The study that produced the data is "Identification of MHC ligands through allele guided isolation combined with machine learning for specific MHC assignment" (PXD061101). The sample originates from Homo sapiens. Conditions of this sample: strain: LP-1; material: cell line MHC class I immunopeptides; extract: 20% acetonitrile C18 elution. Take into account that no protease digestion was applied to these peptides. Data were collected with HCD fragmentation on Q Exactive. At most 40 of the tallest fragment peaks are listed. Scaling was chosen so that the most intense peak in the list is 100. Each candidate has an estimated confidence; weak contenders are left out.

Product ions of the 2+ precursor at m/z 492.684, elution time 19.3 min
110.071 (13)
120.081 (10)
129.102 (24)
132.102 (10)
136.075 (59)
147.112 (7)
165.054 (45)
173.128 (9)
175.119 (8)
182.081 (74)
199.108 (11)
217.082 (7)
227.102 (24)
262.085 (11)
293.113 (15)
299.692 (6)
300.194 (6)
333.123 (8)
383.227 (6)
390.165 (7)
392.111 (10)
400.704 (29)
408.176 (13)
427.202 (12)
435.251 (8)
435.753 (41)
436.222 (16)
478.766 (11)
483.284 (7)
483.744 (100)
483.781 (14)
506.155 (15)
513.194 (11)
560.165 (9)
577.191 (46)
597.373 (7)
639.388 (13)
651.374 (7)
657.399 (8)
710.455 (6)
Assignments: 136.075 (Imm-Y), 182.081 (y1), 217.082 (a2), 293.113 (y2-H2O), 333.123 (int M[+15.9949]NA), 390.165 (y3-H2O), 392.111 (b3), 408.176 (y3), 506.155 (b4), 513.194 (b5-CH4SO), 560.165 (b5-NH3), 577.191 (b5)
Peptide: DEM[+15.9949]NAPEY (near certain)
Modifications: oxidation on M3
Molecular formula: C40H57N9O18S
Bond coverage: 4 of 7
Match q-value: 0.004
Organism: Homo sapiens
Order not fixed by the main ion series: D1-M3, P6-E7